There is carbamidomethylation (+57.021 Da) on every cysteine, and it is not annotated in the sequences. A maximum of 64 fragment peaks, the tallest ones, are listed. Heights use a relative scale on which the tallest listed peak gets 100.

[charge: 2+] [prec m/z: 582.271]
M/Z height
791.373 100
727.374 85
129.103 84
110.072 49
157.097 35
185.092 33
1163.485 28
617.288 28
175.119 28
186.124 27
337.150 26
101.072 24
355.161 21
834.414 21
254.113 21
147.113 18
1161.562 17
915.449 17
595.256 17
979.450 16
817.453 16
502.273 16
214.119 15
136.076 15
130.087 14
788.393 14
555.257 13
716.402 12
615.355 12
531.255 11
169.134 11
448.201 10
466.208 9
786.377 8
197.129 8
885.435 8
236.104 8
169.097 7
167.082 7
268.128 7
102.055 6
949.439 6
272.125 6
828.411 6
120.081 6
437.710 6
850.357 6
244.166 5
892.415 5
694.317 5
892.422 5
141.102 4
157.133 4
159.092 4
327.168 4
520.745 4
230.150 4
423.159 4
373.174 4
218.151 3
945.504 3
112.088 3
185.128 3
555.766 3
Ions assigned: y_1 (175.119) | y_4 (466.208) | y_5 (595.256) | y_6 (694.317) | y_7 (791.373) | y_8 (892.422) | y_9 (979.450) | b_2 (185.092) | b_3 (272.125) | b_4 (373.174) | y_4-18 (448.201) | y_5-64 (531.255) | y_7-64 (727.374) | y_8-18^2 (437.710) | y_9-64 (915.449) | b_2-18 (167.082) | b_3-18 (254.113) | b_4-18 (355.161) | a_2 (157.097) | immonium E (102.055) | immonium R-17 (112.088)
Peptide candidates:
1) SPSTPVEGSM[Oxidation]R, almost certain
PTMs: oxidation on M10
Theoretical neutral mass: 1162.5288 Da
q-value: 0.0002
Taxon: Trypanosoma brucei
Order not shown by the fragments: S1-P2, G8-M10

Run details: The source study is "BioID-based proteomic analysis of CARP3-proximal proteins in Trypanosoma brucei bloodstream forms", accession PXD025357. The material is from Trypanosoma brucei. The protease here was trypsin. The data come from Q Exactive. Multiply charged fragments may be listed at their singly charged m/z, since the data were charge-deconvoluted.